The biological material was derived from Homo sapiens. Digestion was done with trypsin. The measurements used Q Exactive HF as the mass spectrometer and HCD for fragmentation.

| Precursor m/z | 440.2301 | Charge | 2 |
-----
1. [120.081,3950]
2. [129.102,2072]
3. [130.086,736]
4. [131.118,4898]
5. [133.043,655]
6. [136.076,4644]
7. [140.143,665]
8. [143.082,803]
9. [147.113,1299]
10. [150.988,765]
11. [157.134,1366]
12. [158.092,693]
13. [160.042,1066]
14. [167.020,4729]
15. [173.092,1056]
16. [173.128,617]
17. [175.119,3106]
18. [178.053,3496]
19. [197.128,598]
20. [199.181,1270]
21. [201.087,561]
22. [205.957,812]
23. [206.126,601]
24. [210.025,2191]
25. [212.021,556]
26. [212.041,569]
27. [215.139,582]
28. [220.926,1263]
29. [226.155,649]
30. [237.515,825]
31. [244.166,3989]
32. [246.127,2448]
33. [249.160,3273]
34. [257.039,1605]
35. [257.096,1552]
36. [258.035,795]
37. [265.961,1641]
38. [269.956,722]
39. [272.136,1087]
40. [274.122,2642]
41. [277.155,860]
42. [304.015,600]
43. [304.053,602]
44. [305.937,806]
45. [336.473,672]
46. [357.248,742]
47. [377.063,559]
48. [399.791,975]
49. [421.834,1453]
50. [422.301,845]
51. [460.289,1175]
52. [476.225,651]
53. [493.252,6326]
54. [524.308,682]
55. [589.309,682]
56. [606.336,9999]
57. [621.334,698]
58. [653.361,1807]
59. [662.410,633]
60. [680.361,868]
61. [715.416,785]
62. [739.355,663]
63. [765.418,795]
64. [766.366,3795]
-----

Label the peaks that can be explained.
175.119: y1, 493.252: y4, 606.336: y5, 766.366: y6, 274.122: b2, 158.092: y1-NH3, 272.136: y2-NH3, 476.225: y4-NH3, 589.309: y5-NH3, 246.127: a2, 120.081: immonium F, 133.043: immonium C(cam)

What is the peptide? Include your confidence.
LC(+57.02)LGFNR, very strong

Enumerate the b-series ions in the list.
b2.

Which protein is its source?
NACHT, LRR and PYD domains-containing protein 13 (NLRP13, Q86W25), residues 843 to 849.

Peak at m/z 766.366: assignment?
m/z 766.366, ion y6, the last 6 residues (CLGFNR), charge 1+.

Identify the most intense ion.
The identity of the m/z 606.336 peak is y5: the last 5 residues (LGFNR), charge 1+.